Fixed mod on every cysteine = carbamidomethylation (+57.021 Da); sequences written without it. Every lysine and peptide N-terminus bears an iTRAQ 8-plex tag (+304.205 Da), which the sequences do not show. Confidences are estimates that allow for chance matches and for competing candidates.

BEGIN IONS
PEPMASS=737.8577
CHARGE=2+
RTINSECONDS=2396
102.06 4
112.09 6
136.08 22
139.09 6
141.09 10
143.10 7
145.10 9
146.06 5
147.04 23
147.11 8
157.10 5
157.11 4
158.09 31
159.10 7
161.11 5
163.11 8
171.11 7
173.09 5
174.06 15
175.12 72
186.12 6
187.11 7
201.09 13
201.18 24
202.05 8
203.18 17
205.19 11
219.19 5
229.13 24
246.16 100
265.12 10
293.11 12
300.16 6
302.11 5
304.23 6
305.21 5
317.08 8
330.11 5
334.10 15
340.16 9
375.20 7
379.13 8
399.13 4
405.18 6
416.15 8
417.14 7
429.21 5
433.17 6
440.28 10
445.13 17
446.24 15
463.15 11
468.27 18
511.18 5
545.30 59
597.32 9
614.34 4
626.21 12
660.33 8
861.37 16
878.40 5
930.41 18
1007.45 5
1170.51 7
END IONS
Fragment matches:
  175.12 y1
  246.16 y2
  375.20 y3
  446.24 y4
  545.30 y5
  660.33 y6
  878.40 y7
  1007.45 y8
  468.27 b1
  597.32 b2
  930.41 b4
  157.11 y1-18
  158.09 y1-17
  229.13 y2-17
  429.21 y4-17
  861.37 y7-17
  440.28 a1
  171.11 VA internal
  173.09 AE-28 internal
  201.09 AE internal
  300.16 VAE internal
  334.10 W[+31.9898]D internal
  433.17 W[+31.9898]DV internal
  445.13 EW[+31.9898]D-18 internal
  463.15 EW[+31.9898]D internal
  102.06 imm. E
  112.09 imm. R-17
  136.08 imm. Y
  305.21 intact tag
Proposed sequence: YEW[+31.9898]DVAEAR (very likely)
Modifications: dioxidation on W3
Formula: C58[13C]7H95N16[15N]O22
Monoisotopic mass: 1473.7043 Da
Error: -2.3 ppm
Cleavages seen: 8 of 8

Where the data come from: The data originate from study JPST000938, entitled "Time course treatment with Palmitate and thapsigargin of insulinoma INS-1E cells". Material from Rattus rattus was analysed. Sample conditions: material: INS-1E insulinoma cells; strain: INS-1E. Proteolysis: trypsin. Note that the data were acquired on LTQ Orbitrap Velos with HCD fragmentation.